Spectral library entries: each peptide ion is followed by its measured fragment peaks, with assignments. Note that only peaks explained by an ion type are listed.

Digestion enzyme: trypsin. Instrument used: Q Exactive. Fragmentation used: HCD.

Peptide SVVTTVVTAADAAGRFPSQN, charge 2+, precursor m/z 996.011
159.1124 182 [a(2)+]
173.1281 195 [int. VT-CO]
185.0916 182 [int. PS]
187.1075 284 [b(2)+]
201.1234 282 [int. VT]
369.2130 177 [b(4)-H2O+]
445.2029 834 [y(4)+]
470.2620 545 [b(5)-H2O+]
569.3299 615 [b(6)-H2O+]
592.2719 655 [y(5)+]
748.3728 322 [y(6)+]
805.3960 893 [y(7)+]
876.4315 515 [y(8)+]
947.4659 589 [y(9)+]
987.5086 174 [p-NH3++]
1062.4982 689 [y(10)+]
1133.5343 905 [y(11)+]
1204.5699 569 [y(12)+]
1305.6167 1000 [y(13)+]
1387.6688 205 [y(14)-NH3+]
1399.7533 589 [b(15)+]
1404.6866 987 [y(14)+]
1546.8240 601 [b(16)+]
1586.7860 179 [y(16)-H2O+]
P(correct): 0.99

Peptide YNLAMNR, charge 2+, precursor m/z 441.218
86.0970 541 [immonium L/I]
87.0559 58 [immonium N]
136.0757 1000 [immonium Y]
175.1188 236 [y(1)+]
200.1393 562 [int. NL-CO]
228.1339 93 [int. NL]
250.1187 69 [a(2)+]
261.0875 121 [b(2)-NH3+]
278.1135 372 [b(2)+]
289.1614 29 [y(2)+]
420.2012 242 [y(3)+]
491.2399 376 [y(4)+]
604.3253 417 [y(5)+]
701.3372 47 [y(6)-NH3+]
718.3625 131 [y(6)+]
P(correct): 0.99